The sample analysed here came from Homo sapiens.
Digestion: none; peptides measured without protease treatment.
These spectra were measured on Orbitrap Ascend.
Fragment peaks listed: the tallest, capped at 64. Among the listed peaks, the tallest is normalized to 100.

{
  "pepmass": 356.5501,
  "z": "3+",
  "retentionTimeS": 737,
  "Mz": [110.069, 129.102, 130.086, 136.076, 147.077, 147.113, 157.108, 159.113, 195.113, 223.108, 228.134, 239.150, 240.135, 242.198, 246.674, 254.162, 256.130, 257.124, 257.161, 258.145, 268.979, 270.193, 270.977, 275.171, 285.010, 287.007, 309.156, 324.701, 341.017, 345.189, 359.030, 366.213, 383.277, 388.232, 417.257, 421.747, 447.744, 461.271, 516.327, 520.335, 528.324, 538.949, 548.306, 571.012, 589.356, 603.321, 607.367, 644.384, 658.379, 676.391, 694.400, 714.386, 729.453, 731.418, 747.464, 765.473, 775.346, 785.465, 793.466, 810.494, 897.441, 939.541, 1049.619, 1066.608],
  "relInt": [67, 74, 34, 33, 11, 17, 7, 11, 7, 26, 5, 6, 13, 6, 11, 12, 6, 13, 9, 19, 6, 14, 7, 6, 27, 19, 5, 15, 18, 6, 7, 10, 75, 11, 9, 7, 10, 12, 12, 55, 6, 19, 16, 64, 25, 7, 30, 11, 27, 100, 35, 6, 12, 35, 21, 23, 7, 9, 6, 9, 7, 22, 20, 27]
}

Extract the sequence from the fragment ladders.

Neutral mass 1066.628 Da (precursor m/z 356.5501, 3+).

y ladder, read from the C-terminal end, beginning with water plus a proton (19.018):
y1 147.113: +128.095 = K
y2 275.171: +128.058 = Q
y4 461.271: +186.100 = tentatively S + V, order unknown
y5 548.306: +87.035 = S
Taking the last y ion from MH+ leaves 519.33 = a gap of unknown composition

b series, reading in from the N-terminus, initial value a proton (1.007):
b2 270.193: +269.186 = tentatively L/I + R, order unknown
b3 383.277: +113.084 = L/I
b4 520.335: +137.058 = H
b5 607.367: +87.032 = S
b6 694.400: +87.033 = S
b7 793.466: +99.066 = V
Last b ion to whole peptide (MH+, less water): 256.16 = tentatively K + Q, order unknown

Reading, N- to C-terminus: {269.186}LHSSVQK (unresolved stretches are given as masses). L stands for leucine or isoleucine, which have the same mass.

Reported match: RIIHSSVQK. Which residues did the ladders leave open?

Gap 269.186 -> RI (269.185)
The whole peptide comes to 1066.625 Da, against 1066.628 measured.

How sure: 0.99
Explained peaks:
mz,ion
110.07,imm H
129.10,y1-H2O
130.09,y1-NH3
147.11,y1
228.13,internal VQ
242.20,a2
257.16,y2-H2O
258.15,y2-NH3
270.19,b2
275.17,y2
383.28,b3
388.23,b7-H2O++
461.27,y4
520.34,b4
548.31,y5
589.36,b5-H2O
607.37,b5
676.39,b6-H2O
694.40,b6
765.47,a7
793.47,b7
Probably co-isolated: SSYSQVRNK [z=3] - y3 417.26, y4 516.33, y5 644.38, y6 731.42